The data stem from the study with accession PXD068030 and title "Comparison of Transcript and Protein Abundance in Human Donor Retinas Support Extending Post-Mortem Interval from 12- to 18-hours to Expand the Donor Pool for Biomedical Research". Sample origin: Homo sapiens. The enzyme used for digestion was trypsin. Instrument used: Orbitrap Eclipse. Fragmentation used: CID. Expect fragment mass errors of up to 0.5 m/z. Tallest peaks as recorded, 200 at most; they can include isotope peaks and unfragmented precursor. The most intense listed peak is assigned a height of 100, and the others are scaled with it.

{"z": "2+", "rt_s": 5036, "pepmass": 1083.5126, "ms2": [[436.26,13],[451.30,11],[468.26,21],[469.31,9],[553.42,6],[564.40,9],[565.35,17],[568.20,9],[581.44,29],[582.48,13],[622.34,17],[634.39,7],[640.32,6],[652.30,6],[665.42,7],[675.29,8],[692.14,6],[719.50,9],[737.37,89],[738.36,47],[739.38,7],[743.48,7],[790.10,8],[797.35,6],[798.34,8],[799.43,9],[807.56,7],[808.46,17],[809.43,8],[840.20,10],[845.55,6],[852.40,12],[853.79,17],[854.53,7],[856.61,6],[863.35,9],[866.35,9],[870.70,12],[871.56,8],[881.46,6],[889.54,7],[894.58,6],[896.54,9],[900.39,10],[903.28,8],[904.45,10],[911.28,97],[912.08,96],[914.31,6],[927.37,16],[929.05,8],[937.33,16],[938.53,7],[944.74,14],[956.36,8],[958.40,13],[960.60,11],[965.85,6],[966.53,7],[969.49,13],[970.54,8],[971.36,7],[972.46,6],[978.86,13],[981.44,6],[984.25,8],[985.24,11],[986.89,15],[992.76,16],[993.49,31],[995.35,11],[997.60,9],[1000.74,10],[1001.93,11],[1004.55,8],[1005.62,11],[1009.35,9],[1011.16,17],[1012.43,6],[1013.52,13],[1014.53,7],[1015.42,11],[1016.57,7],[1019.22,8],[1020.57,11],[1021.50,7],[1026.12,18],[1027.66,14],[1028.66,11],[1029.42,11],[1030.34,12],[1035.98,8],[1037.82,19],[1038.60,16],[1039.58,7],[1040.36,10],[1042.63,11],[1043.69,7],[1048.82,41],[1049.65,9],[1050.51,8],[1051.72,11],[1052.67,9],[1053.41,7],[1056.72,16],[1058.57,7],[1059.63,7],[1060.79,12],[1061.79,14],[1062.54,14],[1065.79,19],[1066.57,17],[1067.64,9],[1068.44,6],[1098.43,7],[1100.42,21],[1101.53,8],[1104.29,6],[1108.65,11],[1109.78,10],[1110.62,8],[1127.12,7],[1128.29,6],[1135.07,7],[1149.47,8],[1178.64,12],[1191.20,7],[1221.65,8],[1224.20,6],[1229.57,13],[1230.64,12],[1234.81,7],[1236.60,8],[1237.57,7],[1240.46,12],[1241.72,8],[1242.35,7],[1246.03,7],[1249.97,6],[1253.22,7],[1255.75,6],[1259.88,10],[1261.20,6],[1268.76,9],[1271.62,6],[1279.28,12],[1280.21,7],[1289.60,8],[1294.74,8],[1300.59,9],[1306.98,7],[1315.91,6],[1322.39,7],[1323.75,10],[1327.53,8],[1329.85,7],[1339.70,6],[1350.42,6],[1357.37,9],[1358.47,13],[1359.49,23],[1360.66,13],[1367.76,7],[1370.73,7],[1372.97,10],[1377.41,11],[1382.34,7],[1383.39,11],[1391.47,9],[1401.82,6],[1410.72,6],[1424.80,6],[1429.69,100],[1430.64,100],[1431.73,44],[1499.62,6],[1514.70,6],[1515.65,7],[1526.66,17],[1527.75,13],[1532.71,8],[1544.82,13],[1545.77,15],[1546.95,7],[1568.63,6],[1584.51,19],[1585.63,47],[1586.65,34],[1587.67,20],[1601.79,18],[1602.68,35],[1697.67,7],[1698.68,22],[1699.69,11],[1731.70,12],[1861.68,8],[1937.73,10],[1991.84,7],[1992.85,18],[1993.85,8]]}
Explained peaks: y5 at 652.30, y6 at 799.43, y8 at 1013.52, y9 at 1100.42, y10 at 1229.57, y11 at 1358.47, y12 at 1429.69, y13 at 1544.82, y14 at 1601.79, b1 at 436.26, b2 at 565.35, b3 at 622.34, b4 at 737.37, b5 at 808.46, b6 at 937.33, b10 at 1367.76, b11 at 1514.70, b15 at 1991.84, y5-H2O at 634.39, b9-H2O at 1236.60, b4 M+1 at 738.36, b5 M+1 at 809.43, b6 M+1 at 938.53, y8 M+1 at 1014.53, y9 M+1 at 1101.53, y10 M+1 at 1230.64, y12 M+1 at 1430.64, y13 M+1 at 1545.77
Putative IDs:
* (tmtpro)-MEGN(deam)AEESTLFC(cam)FAVR | high, 99%
Modified residues: a TMTpro tag on the N-terminus, deamidation on N4 and carbamidomethylation on C12 | Formula: C87[13C]7H145N21[15N]2O31S2 | Calculated monoisotopic mass: 2165.0094 Da | Error: +0.6 ppm | Backbone bonds with an ion: 11 of 15 | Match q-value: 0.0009 | Species: Homo sapiens